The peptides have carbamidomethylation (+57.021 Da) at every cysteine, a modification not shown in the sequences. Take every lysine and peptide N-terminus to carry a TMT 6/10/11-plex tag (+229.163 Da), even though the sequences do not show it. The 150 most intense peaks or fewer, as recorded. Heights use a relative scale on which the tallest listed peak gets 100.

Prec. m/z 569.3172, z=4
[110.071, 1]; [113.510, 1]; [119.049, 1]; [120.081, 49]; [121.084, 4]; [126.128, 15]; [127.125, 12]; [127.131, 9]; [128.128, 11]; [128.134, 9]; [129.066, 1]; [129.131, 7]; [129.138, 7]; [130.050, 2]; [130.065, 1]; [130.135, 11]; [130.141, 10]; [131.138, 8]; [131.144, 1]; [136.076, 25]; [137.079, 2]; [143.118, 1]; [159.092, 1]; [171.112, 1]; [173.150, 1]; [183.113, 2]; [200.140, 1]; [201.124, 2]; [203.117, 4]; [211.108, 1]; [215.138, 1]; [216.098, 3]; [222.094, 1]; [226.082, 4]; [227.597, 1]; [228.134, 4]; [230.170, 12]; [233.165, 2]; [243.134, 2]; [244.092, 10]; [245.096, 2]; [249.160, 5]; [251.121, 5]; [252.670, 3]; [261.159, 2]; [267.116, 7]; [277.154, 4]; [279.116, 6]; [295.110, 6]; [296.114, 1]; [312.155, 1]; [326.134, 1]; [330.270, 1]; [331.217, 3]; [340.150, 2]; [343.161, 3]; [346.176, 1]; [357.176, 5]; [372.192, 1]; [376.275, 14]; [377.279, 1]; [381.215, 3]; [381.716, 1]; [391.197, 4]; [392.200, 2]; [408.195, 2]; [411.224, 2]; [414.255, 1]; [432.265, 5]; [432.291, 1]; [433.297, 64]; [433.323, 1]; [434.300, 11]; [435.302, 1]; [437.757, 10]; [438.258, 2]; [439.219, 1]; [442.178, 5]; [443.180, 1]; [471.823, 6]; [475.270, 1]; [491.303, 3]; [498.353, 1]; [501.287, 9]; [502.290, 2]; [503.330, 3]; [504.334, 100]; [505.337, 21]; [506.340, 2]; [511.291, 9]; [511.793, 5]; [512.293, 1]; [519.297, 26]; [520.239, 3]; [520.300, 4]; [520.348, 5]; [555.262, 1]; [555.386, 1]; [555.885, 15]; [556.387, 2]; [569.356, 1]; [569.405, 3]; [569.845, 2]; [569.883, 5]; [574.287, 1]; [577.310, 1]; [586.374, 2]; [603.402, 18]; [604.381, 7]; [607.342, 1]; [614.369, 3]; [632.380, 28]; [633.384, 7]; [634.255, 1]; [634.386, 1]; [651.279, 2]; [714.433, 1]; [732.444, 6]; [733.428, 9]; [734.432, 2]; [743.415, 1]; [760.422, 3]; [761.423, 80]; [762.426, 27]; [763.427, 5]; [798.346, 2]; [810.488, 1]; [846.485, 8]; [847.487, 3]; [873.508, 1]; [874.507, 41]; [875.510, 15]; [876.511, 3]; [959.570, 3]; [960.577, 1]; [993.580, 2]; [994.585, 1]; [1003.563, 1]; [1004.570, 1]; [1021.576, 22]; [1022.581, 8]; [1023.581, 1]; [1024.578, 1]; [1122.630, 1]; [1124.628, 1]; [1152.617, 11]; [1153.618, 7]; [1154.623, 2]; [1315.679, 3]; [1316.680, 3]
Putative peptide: TTSLELFMYLNEVAGK, 99%
Formula: C98[13C]8H170N20[15N]2O30S | Theoretical neutral mass: 2273.2383 Da | Matched intensity: 89% | Bonds covered: 15 of 15 | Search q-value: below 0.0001 | Organism: Mus musculus
Peak identities:
  376.28 y(1)
  433.30 y(2)
  504.33 y(3)
  252.67 y(3)^2
  603.40 y(4)
  732.44 y(5)
  846.49 y(6)
  959.57 y(7)
  1122.63 y(8)
  331.22 b(1)
  432.27 b(2)
  519.30 b(3)
  632.38 b(4)
  761.42 b(5)
  874.51 b(6)
  1021.58 b(7)
  1152.62 b(8)
  1315.68 b(9)
  586.37 y(4)-NH3
  714.43 y(5)-H2O
  414.26 b(2)-H2O
  501.29 b(3)-H2O
  614.37 b(4)-H2O
  743.42 b(5)-H2O
  1003.56 b(7)-H2O
  491.30 a(3)
  604.38 a(4)
  733.43 a(5)
  993.58 a(7)
  1124.63 a(8)
  129.07 internal AG
  143.12 internal VA-CO
  171.11 internal VA
  183.11 internal SL-H2O
  200.14 internal LN-CO
  201.12 internal SL
  215.14 internal LE-CO
  216.10 internal NE-CO
  226.08 internal NE-H2O
  228.13 internal LN
  233.17 internal LF-CO
  243.13 internal LE
  244.09 internal NE
  249.16 internal YL-CO
  251.12 internal FM-CO
  261.16 internal LF
  267.12 internal MY-CO
  277.15 internal YL
  279.12 internal FM
  295.11 internal MY
  343.16 internal NEV
  357.18 internal LNE
  391.20 internal YLN
  392.20 internal LFM
  408.20 internal MYL
  442.18 internal FMY
  520.24 internal YLNE
  555.26 internal LFMY
  120.08 F immonium
  136.08 Y immonium
  230.17 cleaved tag
  126.13 tag reporter
  127.13 tag reporter
  127.13 tag reporter
  128.13 tag reporter
  128.13 tag reporter
  129.13 tag reporter
  129.14 tag reporter
  130.14 tag reporter
  130.14 tag reporter
  131.14 tag reporter
  131.14 tag reporter
  121.08 F immonium 13C
  137.08 Y immonium 13C
  245.10 internal NE 13C
  296.11 internal MY 13C
  377.28 y(1) 13C
  434.30 y(2) 13C
  435.30 y(2) 13C2
  443.18 internal FMY 13C
  502.29 b(3)-H2O 13C
  505.34 y(3) 13C
  506.34 y(3) 13C2
  520.30 b(3) 13C
  633.38 b(4) 13C
  634.39 b(4) 13C2
  734.43 a(5) 13C
  762.43 b(5) 13C
  763.43 b(5) 13C2
  847.49 y(6) 13C
  875.51 b(6) 13C
  876.51 b(6) 13C2
  960.58 y(7) 13C
  994.59 a(7) 13C
  1004.57 b(7)-H2O 13C
  1022.58 b(7) 13C
  1023.58 b(7) 13C2
  1024.58 b(7) 13C3
  1153.62 b(8) 13C
  1154.62 b(8) 13C2
  1316.68 b(9) 13C

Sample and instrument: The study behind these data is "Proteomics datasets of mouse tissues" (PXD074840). The sample was taken from Mus musculus. Sample conditions: strain: C57BL/6N; sex: male and female mixed in TMT set. Digested with trypsin. Instrument: Orbitrap Exploris 240 (fragmentation by HCD).